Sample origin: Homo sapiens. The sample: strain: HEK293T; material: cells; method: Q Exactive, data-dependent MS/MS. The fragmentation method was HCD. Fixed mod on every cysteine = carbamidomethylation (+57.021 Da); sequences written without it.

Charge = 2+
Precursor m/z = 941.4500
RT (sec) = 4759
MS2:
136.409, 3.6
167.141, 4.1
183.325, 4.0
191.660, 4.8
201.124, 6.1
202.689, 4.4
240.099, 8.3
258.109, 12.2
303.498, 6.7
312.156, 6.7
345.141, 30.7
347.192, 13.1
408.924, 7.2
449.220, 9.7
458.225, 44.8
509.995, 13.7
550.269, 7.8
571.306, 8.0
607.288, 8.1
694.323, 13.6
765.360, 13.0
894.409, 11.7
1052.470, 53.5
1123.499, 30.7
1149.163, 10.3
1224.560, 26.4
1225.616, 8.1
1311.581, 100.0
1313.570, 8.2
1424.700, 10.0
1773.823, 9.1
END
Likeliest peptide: LSQ[Deamidated]QISTAGTEASGTGNMK, 85%; or LSQQ[Deamidated]ISTAGTEASGTGNMK, 15%
Modifications: deamidation on Q3 | Elemental formula: C75H128N22O32S | Theoretical neutral mass: 1880.8786 Da | Precursor error: +3.7 ppm | Bond coverage: 12 of 18 | Taxon: Homo sapiens | Residues whose order the peaks leave open: L1-S2, Q3-Q4, G9-T10, G16-K19
What each peak is, assuming the first: y4+ (449.220) | y5+ (550.269) | y6+ (607.288) | y7+ (694.323) | y8+ (765.360) | y9+ (894.409) | y11+ (1052.470) | y12+ (1123.499) | y13+ (1224.560) | y14+ (1311.581) | b2+ (201.124) | b4+ (458.225) | b5+ (571.306) | b3-H2O+ (312.156) | Q[Deamidated]Q internal (258.109) | SQ[Deamidated]Q internal (345.141)